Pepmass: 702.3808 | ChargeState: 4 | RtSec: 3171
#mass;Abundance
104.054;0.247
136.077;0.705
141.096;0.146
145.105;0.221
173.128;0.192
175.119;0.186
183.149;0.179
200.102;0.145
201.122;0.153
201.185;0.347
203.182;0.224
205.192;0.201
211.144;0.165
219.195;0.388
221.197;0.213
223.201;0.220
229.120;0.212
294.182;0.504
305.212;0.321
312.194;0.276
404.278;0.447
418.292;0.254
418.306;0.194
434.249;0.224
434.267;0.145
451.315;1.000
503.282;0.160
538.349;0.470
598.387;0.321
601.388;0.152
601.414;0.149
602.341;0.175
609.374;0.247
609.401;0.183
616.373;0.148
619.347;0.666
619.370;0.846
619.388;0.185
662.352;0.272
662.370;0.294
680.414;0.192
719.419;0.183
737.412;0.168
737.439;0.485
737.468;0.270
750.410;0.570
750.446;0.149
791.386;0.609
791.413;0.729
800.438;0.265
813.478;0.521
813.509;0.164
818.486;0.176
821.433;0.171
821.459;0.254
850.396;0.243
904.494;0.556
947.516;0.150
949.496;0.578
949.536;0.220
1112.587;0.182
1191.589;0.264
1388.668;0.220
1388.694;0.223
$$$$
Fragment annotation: 451.315 (y1) | 538.349 (y2) | 680.414 (y4) | 737.439 (y5) | 404.278 (b1) | 619.370 (b3) | 750.410 (b4) | 821.459 (b5) | 949.496 (b6) | 1112.587 (b7) | 1388.694 (b9) | 602.341 (b3-NH3) | 200.102 (int(GAA)) | 104.054 (imm. M) | 136.077 (imm. Y) | 305.212 (tag ion)
Rank 1: (+304.21)-VSQMAQYFEP(+15.99)LTLAAVGAASK(+304.21)
Confidence in the match: very strong
Chemical formula: C112[13C]14H204N30[15N]2O37S; Calculated monoisotopic mass: 2805.5196 Da; Precursor error: -9.1 ppm; Neutral mass: 2805.494 Da

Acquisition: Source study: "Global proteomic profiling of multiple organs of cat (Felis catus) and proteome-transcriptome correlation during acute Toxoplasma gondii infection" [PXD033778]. Origin (species): Felis catus. Sample details: time: 7 days post-infection. Cleavage enzyme: trypsin. Acquisition instrument: TripleTOF 5600.